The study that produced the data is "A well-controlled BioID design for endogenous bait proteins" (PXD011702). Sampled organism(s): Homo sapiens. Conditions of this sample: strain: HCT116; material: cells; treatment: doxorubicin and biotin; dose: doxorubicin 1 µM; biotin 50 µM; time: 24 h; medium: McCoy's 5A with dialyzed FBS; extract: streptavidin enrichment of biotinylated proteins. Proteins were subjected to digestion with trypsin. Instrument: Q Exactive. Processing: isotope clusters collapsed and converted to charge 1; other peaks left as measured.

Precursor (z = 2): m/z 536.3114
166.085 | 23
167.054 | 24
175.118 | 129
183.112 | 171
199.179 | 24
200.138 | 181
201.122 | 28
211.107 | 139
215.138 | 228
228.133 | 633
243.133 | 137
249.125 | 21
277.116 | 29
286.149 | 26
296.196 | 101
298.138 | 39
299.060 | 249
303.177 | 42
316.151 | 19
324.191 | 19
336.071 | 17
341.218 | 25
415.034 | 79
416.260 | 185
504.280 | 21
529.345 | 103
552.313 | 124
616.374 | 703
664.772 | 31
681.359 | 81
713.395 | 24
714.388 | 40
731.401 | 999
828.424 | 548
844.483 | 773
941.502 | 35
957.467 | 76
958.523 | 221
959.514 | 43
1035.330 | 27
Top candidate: LNIDSIIQR
Confidence: very high
Modifications: none | Elemental formula: C46H82N14O15 | Theoretical neutral mass: 1070.6084 Da | Explained intensity: 70% | Cleavages seen: 8 of 8 | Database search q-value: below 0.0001 | Taxon: Homo sapiens | Measured neutral mass: 1070.608 Da | Order not fixed by the main ion series: none
Fragment assignments: [(731.401, "y6"), (844.483, "y7"), (616.374, "y5"), (228.133, "b2"), (958.523, "y8"), (416.260, "y3"), (200.138, "a2"), (183.112, "int. SI-H2O"), (211.107, "b2-NH3"), (175.118, "y1"), (529.345, "y4"), (303.177, "y2"), (298.138, "int. IDS-H2O"), (941.502, "y8-NH3"), (201.122, "int. SI"), (286.149, "y2-NH3"), (341.218, "b3"), (713.395, "y6-H2O"), (316.151, "int. IDS"), (324.191, "b3-NH3")]